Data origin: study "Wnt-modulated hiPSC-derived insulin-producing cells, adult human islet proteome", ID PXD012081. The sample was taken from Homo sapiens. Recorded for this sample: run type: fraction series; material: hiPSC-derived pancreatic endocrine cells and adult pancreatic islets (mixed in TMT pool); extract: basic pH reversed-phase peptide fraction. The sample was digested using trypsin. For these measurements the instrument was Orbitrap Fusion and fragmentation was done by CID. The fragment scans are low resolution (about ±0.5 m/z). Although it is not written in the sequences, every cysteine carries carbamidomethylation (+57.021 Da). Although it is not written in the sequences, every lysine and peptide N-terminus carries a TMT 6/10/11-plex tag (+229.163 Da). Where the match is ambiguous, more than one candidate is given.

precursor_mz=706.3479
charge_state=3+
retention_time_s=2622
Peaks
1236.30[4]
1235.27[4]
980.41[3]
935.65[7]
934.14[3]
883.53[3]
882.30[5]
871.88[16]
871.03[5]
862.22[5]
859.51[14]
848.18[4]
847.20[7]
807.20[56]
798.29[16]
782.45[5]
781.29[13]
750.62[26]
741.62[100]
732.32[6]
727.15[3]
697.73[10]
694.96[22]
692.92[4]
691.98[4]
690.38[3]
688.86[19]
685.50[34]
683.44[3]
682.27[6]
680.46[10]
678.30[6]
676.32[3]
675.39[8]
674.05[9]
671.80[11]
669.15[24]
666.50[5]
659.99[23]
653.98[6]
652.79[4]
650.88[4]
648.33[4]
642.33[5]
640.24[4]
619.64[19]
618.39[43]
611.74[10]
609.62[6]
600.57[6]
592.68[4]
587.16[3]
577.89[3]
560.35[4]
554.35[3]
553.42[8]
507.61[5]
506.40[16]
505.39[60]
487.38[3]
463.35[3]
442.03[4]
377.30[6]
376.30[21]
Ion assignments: 376.30 -> y1 +K; 505.39 -> y2 +E; 618.39 -> y3 +I; 781.29 -> y4 +Y; 560.35 -> b3 +SEN; 669.15 -> b11++; 750.62 -> b12++ +Y; 807.20 -> b13++ +I; 871.88 -> b14++ +E; 487.38 -> y2-H2O; 659.99 -> b11-H2O++; 741.62 -> b12-H2O++; 377.30 -> y1 13C; 506.40 -> y2 13C; 782.45 -> y4 13C
Leading candidate: SENEGTSDGETYIEK (confidence 99%)
Modifications: only the fixed ones; Calculated monoisotopic mass: 2116.0214 Da; Precursor mass error: +0.2 ppm; Matched intensity: 54%; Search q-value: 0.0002; Order not fixed by the main ion series: S1-N3, E4-T11